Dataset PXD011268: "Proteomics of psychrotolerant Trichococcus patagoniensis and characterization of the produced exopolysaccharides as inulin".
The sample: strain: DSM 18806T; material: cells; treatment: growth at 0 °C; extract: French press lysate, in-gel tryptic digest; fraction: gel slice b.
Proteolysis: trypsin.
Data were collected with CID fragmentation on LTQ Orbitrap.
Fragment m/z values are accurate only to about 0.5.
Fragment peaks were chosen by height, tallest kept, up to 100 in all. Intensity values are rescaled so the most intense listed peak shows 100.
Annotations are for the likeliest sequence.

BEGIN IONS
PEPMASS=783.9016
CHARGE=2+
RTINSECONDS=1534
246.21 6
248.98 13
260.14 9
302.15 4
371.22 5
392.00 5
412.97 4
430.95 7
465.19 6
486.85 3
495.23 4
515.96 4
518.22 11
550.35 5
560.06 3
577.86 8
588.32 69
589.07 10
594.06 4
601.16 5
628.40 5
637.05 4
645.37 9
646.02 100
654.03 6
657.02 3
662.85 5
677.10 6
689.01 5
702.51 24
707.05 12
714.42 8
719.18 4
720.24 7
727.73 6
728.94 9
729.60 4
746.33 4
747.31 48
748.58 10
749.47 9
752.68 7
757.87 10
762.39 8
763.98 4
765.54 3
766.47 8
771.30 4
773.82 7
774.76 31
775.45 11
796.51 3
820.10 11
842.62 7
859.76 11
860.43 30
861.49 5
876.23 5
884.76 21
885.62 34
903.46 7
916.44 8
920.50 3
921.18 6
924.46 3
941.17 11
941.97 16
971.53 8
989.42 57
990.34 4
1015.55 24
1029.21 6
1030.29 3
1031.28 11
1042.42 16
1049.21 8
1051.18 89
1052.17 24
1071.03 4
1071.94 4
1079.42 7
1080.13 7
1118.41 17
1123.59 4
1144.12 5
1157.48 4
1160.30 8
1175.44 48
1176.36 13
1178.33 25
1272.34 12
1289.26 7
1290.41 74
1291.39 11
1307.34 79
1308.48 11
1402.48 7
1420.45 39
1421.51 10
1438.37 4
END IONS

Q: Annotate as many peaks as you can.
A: 260.14 y2 +LK; 518.22 y4 +EE; 646.02 y5 +K; 747.31 y6 +T; 860.43 y7 +I; 989.42 y8 +E; 1118.41 y9 +E; 1175.44 y10 +G; 588.32 y10(2+); 1290.41 y11 +D; 392.00 b3 +YLD; 707.05 b6 +GEE; 820.10 b7 +I; 921.18 b8 +T; 1049.21 b9 +K; 1178.33 b10 +E; 1307.34 b11 +E; 1420.45 b12 +L; 1157.48 y10-H2O; 1272.34 y11-H2O; 430.95 b4-H2O; 560.06 b5-H2O; 689.01 b6-H2O; 1031.28 b9-H2O; 1160.30 b10-H2O; 1402.48 b12-H2O; 248.98 a2; 774.76 parent-H2O(2+); 861.49 y7 M+1; 990.34 y8 M+1; 1176.36 y10 M+1; 1291.39 y11 M+1; 1308.48 b11 M+1; 1421.51 b12 M+1

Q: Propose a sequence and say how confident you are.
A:
1. YLDGEEITKEELK, probability 99%

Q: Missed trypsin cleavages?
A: Number missed: 1, directly after K9.

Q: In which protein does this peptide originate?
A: Elongation factor G (fusA, A0A2T5IP98), residues 230 to 242.

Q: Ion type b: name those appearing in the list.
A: b3, b6, b7, b8, b9, b10, b11 and b12.

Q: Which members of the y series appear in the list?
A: y2, y4, y5, y6, y7, y8, y9, y10 and y11.